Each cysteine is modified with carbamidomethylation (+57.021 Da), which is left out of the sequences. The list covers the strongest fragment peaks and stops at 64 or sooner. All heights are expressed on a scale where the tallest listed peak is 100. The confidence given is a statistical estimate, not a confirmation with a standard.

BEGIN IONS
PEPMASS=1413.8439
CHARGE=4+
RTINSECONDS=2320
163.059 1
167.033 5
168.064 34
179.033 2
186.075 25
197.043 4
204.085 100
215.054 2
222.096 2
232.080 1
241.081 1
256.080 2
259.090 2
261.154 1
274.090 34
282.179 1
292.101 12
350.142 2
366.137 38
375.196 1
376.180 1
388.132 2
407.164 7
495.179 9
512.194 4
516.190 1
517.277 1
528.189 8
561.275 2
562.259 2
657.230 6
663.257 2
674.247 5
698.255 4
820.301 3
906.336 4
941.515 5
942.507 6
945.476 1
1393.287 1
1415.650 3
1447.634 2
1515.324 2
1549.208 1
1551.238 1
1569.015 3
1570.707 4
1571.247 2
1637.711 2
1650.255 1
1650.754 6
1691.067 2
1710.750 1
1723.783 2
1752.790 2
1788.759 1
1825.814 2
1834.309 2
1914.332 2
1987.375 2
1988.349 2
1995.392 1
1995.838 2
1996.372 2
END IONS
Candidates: unassigned
Precursor neutral mass: 5651.346 Da

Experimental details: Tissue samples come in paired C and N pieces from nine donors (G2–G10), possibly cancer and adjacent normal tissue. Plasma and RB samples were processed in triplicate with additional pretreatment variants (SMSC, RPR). Digestion of the proteins employed trypsin. Fragmentation method: HCD.